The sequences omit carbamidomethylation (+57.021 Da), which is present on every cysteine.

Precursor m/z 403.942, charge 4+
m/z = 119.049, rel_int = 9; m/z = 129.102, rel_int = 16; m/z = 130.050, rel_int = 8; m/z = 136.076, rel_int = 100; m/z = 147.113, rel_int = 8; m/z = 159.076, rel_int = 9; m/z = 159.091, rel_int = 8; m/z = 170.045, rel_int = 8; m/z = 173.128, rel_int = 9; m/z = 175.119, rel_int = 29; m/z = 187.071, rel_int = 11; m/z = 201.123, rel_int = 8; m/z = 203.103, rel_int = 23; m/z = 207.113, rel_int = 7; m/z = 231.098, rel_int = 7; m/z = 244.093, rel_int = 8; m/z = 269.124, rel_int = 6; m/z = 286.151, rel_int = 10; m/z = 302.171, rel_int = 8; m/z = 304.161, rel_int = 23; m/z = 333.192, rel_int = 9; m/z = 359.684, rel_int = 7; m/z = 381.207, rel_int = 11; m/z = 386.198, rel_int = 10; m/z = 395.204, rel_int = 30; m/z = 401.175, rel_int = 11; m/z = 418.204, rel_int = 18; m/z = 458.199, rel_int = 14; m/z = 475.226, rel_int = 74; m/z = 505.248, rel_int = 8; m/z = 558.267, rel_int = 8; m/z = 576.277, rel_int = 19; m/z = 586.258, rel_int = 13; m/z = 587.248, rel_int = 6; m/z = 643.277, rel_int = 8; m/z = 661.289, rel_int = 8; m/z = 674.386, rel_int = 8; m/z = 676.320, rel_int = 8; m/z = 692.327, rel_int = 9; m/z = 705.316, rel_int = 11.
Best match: HKDHISAYGEGNER, probability 99%
Modified residues: none
Formula: C67H101N23O24
Intensity explained: 67%
Bonds covered: 8 of 13
Neutral mass: 1611.739 Da
Residues whose order the peaks leave open: H1-S6
Peak assignments: 136.076 (immonium Y) | 475.226 (y4) | 395.204 (b7²⁺) | 175.119 (y1) | 304.161 (y2) | 418.204 (y3) | 458.199 (y4-NH3) | 586.258 (y5-H2O) | 187.071 (int GE) | 401.175 (y3-NH3) | 386.198 (b7-H2O²⁺) | 286.151 (y2-H2O) | 173.128 (int IS-CO) | 159.076 (int SA) | 201.123 (int IS) | 505.248 (b9²⁺) | 661.289 (y6) | 643.277 (y6-H2O) | 244.093 (int NE) | 359.684 (b6²⁺)

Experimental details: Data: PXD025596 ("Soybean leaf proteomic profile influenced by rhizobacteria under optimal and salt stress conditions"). The sample is from Glycine max. Soybean seeds were inoculated with the rhizobacteria Rhizobium sp. SL42, Hydrogenophaga sp. SL48, or both, with or without Bradyrhizobium japonicum, and grown under optimal or 150 mM NaCl conditions. Leaf proteomes were compared between inoculated and control plants to study growth promotion and salt stress responses. Conditions of this sample: material: leaf; setting: growth chamber, vermiculite; time: 28 days after planting. The peptides result from digestion with trypsin. The measurements were made on Q Exactive HF.